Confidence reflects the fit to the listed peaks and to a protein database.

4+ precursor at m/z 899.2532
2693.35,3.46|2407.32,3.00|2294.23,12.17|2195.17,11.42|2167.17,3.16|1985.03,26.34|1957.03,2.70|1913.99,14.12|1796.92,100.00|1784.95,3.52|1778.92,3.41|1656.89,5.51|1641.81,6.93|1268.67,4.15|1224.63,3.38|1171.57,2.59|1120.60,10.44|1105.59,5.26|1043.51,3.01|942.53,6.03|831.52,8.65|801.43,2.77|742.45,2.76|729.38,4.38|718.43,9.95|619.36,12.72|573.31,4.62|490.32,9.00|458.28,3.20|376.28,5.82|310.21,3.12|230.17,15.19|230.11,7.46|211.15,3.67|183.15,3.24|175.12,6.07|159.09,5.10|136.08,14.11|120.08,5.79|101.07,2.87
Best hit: [TMT6plex]-GQAENWQQGAK[TMT6plex]QEAPLVLEQVLVENK[TMT6plex]
Match probability: 99%
Modified residues: a TMT 6/10/11-plex tag on the N-terminus, a TMT 6/10/11-plex tag on K11 and a TMT 6/10/11-plex tag on K26 | Calculated mass: 3592.9822 Da | Bond coverage: 15 of 25 | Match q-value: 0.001 | Taxon: Cupriavidus necator | Measured neutral mass: 3592.984 Da
What each peak is: immonium Q at 101.07, immonium W at 159.09, intact tag at 230.17, internal-PLV at 310.21, y1 at 376.28, y2 at 490.32, y3 at 619.36, y4 at 718.43, b5 at 729.38, y5 at 831.52, b7 at 1043.51, b8 at 1171.57, b11 at 1656.89, b12 at 1784.95, b13 at 1913.99, a14 at 1957.03, b14 at 1985.03, a16 at 2167.17, b16 at 2195.17, b17 at 2294.23, b18 at 2407.32

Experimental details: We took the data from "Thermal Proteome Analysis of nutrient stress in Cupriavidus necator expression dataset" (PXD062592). The sample analysed here came from Cupriavidus necator H16. Conditions of this sample: strain: H16; material: cells. Peptides were produced with trypsin as the protease. Acquisition was done on Q Exactive. Fragment m/z values are singly charged equivalents where a charge could be assigned, and as recorded otherwise.